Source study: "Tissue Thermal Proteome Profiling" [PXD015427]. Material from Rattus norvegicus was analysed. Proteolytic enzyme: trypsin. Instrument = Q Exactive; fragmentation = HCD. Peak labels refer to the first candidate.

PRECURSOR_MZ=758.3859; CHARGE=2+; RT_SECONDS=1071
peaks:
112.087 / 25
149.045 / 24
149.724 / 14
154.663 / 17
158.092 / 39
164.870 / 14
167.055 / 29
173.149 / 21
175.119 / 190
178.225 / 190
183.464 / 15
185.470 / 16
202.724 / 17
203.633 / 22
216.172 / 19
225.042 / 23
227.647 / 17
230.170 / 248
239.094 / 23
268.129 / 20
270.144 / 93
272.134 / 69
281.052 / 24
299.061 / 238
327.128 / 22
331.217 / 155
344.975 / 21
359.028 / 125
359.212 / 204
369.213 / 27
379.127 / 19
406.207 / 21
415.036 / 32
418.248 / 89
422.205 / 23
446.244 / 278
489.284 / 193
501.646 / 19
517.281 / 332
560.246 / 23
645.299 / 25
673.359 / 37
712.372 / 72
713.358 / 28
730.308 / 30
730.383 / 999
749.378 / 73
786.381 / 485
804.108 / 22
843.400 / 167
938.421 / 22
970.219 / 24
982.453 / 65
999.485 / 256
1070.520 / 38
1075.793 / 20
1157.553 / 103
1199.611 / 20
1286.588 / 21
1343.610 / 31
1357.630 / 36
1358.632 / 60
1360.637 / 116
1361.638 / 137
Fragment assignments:
175.12: y1 +R
673.36: y6
730.38: y7 +G
999.49: y10 +PGD
1070.52: y11 +A
1157.55: y12 +S
359.21: b1 +[TMT6plex]-E
446.24: b2 +S
517.28: b3 +A
786.38: b6 +PGD
843.40: b7 +G
158.09: y1-NH3
272.13: y2-NH3
712.37: y7-H2O
713.36: y7-NH3
982.45: y10-NH3
331.22: a1
418.25: a2
749.38: p-H2O 2+
327.13: int. PGDG
112.09: Imm-R-NH3
230.17: cleaved tag
Peptide call: [TMT6plex]-ESAPGDGPSTVNR - very high, 99%
Modified residues: a TMT 6/10/11-plex tag on the N-terminus | Formula: C59[13C]4H103N18[15N]O24 | Theoretical neutral mass: 1514.7528 Da | Mass error: +2.9 ppm | Intensity explained: 68% | Cleavages seen: 6 of 12 | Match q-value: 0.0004 | From protein: Ubiquitin-associated protein 2 (Ubap2, A0A0G2JYI7) | Residues: 486-498 | Organism: Rattus norvegicus